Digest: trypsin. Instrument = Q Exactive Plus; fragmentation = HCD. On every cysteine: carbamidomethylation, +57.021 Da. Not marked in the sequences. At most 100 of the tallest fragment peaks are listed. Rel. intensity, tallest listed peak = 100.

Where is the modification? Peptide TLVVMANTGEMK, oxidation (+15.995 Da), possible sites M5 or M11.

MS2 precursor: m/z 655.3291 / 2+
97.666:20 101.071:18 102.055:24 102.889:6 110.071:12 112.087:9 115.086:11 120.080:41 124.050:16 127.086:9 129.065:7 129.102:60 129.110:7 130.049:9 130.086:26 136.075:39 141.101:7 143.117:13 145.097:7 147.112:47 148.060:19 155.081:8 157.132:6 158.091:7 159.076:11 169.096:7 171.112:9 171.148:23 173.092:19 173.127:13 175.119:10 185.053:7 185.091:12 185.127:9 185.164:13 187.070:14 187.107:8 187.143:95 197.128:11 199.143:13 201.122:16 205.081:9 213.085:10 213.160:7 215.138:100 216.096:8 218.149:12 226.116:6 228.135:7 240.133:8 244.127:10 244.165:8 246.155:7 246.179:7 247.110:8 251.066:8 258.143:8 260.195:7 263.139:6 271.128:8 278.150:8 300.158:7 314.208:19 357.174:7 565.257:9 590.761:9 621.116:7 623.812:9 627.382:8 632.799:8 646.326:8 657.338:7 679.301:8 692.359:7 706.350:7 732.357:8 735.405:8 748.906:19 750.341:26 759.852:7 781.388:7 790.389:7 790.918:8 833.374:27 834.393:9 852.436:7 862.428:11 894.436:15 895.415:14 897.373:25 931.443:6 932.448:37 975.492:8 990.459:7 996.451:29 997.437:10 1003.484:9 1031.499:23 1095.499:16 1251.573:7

The fragment evidence, y2 at 278.150, y5 at 565.257 and y7 at 750.341, agrees with M5 but not with M11. Site: M5. Peptide: TLVVM[Oxidation]ANTGEMK.

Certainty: very high
Fragment annotation:
Imm-E	102.055
y1-H2O	129.102
y1-NH3	130.086
y1	147.112
a2	187.143
b2-H2O	197.128
b2	215.138
y2	278.150
b3	314.208
y5	565.257
p-H2O 2+	646.326
y6	679.301
y7	750.341
y8-CH4SO	833.374
y8	897.373
y9-CH4SO	932.448
y9	996.451
y10	1095.499